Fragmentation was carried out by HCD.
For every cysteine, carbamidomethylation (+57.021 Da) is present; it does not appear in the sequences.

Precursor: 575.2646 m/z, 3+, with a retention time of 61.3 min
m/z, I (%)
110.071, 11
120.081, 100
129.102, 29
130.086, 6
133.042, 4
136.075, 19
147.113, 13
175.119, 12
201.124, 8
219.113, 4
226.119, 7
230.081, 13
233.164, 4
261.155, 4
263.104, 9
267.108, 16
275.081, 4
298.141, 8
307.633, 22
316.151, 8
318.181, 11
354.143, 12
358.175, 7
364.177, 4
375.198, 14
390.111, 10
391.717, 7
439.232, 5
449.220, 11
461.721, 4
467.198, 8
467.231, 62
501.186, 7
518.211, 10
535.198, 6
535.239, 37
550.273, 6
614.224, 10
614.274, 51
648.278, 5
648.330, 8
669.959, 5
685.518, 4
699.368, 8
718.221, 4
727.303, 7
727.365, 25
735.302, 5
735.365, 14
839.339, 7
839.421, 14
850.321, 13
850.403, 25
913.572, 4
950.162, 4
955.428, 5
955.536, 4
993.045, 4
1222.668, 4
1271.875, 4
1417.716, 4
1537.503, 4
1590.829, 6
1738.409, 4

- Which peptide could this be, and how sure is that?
  HESLM(+15.99)LFDSICNNK
Match confidence: almost certain, 99%

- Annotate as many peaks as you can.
  Imm-H = 110.071, Imm-F = 120.081, y(1)-H2O = 129.102, y(1)-NH3 = 130.086, Imm-C(cam) = 133.042, y(1) = 147.113, internal SL = 201.124, y(2) = 261.155, internal FD = 263.104, b(2) = 267.108, internal CN = 275.081, b(5) 2+ = 307.633, y(5)-NH3 2+ = 316.151, b(3) = 354.143, y(3)-NH3 = 358.175, b(6) 2+ = 364.177, y(3) = 375.198, a(4) = 439.232, b(4)-H2O = 449.220, b(4) = 467.231, y(4)-NH3 = 518.211, y(4) = 535.239

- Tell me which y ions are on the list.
  y1, y2, y3 and y4.

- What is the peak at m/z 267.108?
  The peak at m/z 267.108 is b(2): the first 2 residues (HE), charge 1+.

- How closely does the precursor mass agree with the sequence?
  The calculated value is m/z 575.2641, and the resulting error is +0.8 ppm.

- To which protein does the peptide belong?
  Guanine nucleotide-binding protein G(o) subunit alpha (GNAO1, P09471), residues 245 to 258.